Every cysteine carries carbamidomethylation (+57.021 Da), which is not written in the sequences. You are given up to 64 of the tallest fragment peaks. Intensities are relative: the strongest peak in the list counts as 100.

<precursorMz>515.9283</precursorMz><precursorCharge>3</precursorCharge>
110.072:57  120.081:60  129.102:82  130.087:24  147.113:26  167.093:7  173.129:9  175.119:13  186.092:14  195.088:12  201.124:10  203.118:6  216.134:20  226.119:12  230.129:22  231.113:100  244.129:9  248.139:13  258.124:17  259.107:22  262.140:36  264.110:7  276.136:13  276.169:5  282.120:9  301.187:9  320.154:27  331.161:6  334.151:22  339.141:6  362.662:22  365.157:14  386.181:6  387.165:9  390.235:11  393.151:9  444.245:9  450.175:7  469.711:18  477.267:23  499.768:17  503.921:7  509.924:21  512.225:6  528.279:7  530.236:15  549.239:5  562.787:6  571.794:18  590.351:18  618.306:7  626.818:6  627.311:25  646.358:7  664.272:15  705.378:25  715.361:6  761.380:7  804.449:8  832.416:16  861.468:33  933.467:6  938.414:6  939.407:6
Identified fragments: 110.07: imm H, 120.08: imm F, 129.10: y1-H2O, 130.09: y1-NH3, 147.11: y1, 167.09: internal GH-CO, 173.13: internal LS-CO, 195.09: internal GH, 201.12: internal LS, 216.13: internal SK, 230.13: y4-H2O++, 244.13: y2-H2O, 248.14: a2, 258.12: b2-H2O, 259.11: b2-NH3, 262.14: y2, 264.11: internal SGH-H2O, 276.14: b2, 282.12: internal SGH, 331.16: internal SKD, 334.15: b6-H2O++, 339.14: internal SGHG, 362.66: b7-H2O++, 386.18: b3-H2O, 387.17: b3-NH3, 390.24: y3, 444.25: internal DLSK, 469.71: b9-H2O++, 477.27: y4, 499.77: y9++, 509.92: p-H2O+++, 528.28: y10++, 530.24: b5-H2O, 562.79: y11-H2O++, 571.79: y11++, 590.35: y5, 626.82: y12-H2O++, 627.31: y12-NH3++, 705.38: y6, 804.45: y7, 861.47: y8, 938.41: b9-H2O
Best hit: QFQSGHGVDLSKDK
Probability: 99%
Mods: none; Chemical formula: C66H104N20O23; Calculated mass: 1544.7583 Da; Precursor error: +3.1 ppm; Explained intensity: 72%; Backbone bonds with an ion: 12 of 13; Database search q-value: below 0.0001; Measured neutral mass: 1544.763 Da

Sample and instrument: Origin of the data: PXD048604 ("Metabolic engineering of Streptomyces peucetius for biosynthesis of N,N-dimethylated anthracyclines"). Organism(s): Streptomyces peucetius subsp. caesius. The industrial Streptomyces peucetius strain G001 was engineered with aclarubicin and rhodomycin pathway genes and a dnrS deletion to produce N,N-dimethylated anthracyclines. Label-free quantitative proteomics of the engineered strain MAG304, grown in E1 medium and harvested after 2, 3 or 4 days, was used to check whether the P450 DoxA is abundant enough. Digestion of the proteins employed trypsin. The instrument was Q Exactive HF, and the fragmentation method was HCD.